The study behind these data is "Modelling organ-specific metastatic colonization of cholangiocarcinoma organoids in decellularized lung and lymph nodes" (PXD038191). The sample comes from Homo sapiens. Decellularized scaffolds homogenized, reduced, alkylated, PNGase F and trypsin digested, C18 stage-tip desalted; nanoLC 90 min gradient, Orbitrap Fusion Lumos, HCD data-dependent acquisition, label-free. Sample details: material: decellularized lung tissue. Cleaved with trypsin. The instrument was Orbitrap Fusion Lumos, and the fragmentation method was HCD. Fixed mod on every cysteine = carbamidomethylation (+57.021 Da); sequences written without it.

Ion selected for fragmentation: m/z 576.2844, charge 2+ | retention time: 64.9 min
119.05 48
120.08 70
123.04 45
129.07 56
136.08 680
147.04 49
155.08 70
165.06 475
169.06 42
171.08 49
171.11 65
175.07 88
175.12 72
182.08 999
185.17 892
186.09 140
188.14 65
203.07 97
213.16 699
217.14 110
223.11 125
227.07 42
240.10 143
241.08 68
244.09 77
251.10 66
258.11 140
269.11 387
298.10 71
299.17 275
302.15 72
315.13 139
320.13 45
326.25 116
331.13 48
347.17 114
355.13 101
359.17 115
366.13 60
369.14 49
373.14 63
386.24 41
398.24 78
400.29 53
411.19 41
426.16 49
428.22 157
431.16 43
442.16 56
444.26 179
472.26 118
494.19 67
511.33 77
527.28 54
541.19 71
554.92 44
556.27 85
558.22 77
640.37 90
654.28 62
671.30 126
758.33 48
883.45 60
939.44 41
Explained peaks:
136.08  immonium Y
171.11  int(LG)
175.07  int(DS-CO)
182.08  y1
185.17  a2
186.09  int(GQ)
203.07  int(DS)
213.16  b2
240.10  int(QE-H2O)
244.09  int(QD)
251.10  y2-H2O
258.11  int(QE)
269.11  y2
299.17  int(LGQ)
315.13  int(GQE)
326.25  b3
331.13  int(QDS)
355.13  int(EQD-H2O)
366.13  y3-H2O
373.14  int(EQD)
398.24  int(VLGQ)
428.22  int(LGQE)
494.19  y4-H2O
511.33  b5
640.37  b6
883.45  b8
Candidate: IVLGQEQDSY
Match confidence: confident
Mods: none
Elemental formula: C50H78N12O19
Monoisotopic mass: 1150.5506 Da
Precursor error: +3.1 ppm
Explained intensity: 66%
Cleavages seen: 6 of 9
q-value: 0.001
Protein match: Serum amyloid P-component (APCS, P02743)
Position in protein: 150-159
Organism: Homo sapiens
Observed mass: 1150.554 Da
Specificity: one end was not made by the enzyme